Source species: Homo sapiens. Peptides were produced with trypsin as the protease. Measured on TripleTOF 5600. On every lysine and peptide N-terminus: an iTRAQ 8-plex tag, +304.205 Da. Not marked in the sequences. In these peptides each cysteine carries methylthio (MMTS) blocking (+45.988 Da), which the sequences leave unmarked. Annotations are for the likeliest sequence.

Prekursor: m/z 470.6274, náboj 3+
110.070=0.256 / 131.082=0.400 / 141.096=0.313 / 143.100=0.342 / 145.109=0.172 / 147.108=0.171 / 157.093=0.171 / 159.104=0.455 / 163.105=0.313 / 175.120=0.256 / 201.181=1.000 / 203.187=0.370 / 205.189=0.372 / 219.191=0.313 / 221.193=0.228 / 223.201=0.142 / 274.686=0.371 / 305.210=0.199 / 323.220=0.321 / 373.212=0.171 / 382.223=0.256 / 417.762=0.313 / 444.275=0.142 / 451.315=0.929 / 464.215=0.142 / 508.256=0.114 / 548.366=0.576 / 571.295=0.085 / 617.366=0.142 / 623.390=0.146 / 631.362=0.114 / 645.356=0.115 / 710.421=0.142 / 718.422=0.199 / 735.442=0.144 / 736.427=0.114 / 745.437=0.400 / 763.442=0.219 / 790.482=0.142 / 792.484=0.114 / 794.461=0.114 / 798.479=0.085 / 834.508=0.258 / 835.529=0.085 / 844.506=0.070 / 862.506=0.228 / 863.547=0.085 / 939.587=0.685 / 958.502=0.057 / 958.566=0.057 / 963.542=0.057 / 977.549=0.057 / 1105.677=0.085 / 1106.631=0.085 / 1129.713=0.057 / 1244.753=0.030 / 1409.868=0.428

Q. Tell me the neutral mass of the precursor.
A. Applying (m/z − 1.00728) × 3 yields 1408.860 Da.

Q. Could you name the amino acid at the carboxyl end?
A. K = lysine.

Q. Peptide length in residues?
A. 8 residues in total.

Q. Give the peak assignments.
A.
m/z 451.315: y1
m/z 548.366: y2
m/z 274.686: y2^2
m/z 835.529: y5
m/z 763.442: b5
m/z 382.223: b5^2
m/z 862.506: b6
m/z 645.356: b4-NH3
m/z 745.437: b5-H2O
m/z 373.212: b5-H2O^2
m/z 844.506: b6-H2O
m/z 735.442: a5
m/z 834.508: a6
m/z 1409.868: p

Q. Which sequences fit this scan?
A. RGGSTVPK (strong)

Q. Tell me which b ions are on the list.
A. b5 and b6.

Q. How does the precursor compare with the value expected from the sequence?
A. Since the calculated m/z is 470.6277, the error works out to -0.6 ppm.

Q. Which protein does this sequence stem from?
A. Zinc transporter SLC39A7 (SLC39A7, Q92504), residues 290 to 297.